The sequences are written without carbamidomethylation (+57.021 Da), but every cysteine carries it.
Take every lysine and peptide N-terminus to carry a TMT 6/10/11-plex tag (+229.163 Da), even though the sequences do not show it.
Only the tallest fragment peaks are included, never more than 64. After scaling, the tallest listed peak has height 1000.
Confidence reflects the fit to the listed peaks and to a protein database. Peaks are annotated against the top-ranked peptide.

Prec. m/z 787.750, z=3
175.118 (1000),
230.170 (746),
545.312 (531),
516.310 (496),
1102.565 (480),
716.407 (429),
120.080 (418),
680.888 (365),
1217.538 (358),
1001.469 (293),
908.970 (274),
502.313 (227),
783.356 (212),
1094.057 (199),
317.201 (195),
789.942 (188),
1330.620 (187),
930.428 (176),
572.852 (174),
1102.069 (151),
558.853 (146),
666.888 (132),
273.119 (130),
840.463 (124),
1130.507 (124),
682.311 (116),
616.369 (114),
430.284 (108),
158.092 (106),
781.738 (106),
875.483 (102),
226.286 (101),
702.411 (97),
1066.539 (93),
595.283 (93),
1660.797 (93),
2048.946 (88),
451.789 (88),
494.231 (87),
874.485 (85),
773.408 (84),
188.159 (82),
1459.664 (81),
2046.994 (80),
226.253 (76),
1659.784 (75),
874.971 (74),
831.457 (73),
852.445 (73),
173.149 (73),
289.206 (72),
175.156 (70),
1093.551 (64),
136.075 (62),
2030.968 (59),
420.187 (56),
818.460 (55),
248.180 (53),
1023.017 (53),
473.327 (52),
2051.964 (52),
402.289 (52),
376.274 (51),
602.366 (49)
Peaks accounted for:
y1	175.118
y4	494.231
y5	595.283
y6	682.311
y7	783.356
y8	930.428
y9	1001.469
y10	1130.507
y11	1217.538
y12	1330.620
y13	1459.664
y14++	908.970
y16++	1023.017
b1	317.201
b2	430.284
b3	545.312
b4++	451.789
b5++	516.310
b6++	572.852
b7++	616.369
b8++	680.888
b9++	716.407
b10++	789.942
b11++	840.463
b16++	1094.057
y1-NH3	158.092
y2-NH3	273.119
y3-NH3	420.187
b11-H2O++	831.457
b12-H2O++	874.971
a1	289.206
a2	402.289
precursor-H2O+++	781.738
imm F	120.080
whole tag	230.170
Plausible peptides:
#1 SLDKEISEAFTSTGFDR, 99%
Chemical formula: C98[13C]8H167N23[15N]2O35
Intensity explained: 73%
Bonds covered: 14 of 16
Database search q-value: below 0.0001
Protein: Bcl-2-like protein 13 (BCL2L13, Q9BXK5)
Protein positions: 69-85
Protein's organism: Homo sapiens
Precursor neutral mass: 2360.228 Da

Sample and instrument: The specimen is from Homo sapiens. The study examines how the kinase MST4 drives osteosarcoma cell proliferation. SaOS-2 osteosarcoma cells overexpressing MST4 were compared with empty-vector control cells (three dish replicates each) by TMT-labelled quantitative proteomics, with follow-up PRM validation and siRNA knockdown of candidate proteins. Enzyme: trypsin. Measured on Orbitrap Fusion (HCD).